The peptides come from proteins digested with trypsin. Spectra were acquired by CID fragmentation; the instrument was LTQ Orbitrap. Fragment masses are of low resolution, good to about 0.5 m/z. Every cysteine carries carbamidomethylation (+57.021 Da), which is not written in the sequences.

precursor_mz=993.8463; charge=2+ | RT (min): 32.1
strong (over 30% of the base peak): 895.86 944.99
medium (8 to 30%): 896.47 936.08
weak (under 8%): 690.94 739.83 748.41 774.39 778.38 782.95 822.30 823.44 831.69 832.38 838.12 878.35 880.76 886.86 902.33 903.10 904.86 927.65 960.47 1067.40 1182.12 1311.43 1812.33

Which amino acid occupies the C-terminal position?
Arginine, R.

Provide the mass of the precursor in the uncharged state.
Neutral mass = 2 × (m/z − 1.00728) = 1985.678 Da.

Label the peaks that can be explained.
739.83: y11^2
748.41: y12-H3PO4^2
778.38: y6
822.30: b7-H3PO4
831.69: y13-H3PO4^2
880.76: y13^2
944.99: precursor-H3PO4^2

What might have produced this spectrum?
ILS[+79.9663]DS[+79.9663]EDCEEKCGER, probability 99%

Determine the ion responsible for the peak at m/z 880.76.
m/z 880.76: y13^2, the last 13 residues (SDSEDCEEKCGER), charge 2+.

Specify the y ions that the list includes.
y6, y11 and y13.

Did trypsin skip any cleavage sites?
Number missed: 1, directly after K11.